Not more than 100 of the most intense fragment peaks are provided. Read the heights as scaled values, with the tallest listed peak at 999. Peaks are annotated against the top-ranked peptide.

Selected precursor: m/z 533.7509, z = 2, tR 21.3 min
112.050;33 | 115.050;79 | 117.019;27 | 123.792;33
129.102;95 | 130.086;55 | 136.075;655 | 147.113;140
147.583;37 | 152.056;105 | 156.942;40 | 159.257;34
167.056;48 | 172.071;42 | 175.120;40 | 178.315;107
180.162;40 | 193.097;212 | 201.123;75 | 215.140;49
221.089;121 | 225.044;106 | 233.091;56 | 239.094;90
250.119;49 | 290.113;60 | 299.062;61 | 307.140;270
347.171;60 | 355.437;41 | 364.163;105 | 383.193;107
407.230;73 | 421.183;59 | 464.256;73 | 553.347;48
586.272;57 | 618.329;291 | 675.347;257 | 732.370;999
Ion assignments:
y1 147.113
y3 407.230
y4 464.256
y6 618.329
y7 675.347
y8 732.370
b2 115.050
b3 172.071
y1-H2O 129.102
y1-NH3 130.086
imm(Y) 136.075
Top hit: GGGYGGPGGPYK (near certain)
Modifications: none; Molecular formula: C48H67N13O15; Theoretical neutral mass: 1065.4880 Da; Mass error: -0.7 ppm

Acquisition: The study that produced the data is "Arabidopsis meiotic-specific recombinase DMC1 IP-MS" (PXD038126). The sample was sourced from Arabidopsis thaliana. Peptides were produced with trypsin as the protease. MS instrument: Orbitrap Fusion Lumos | fragmentation: HCD.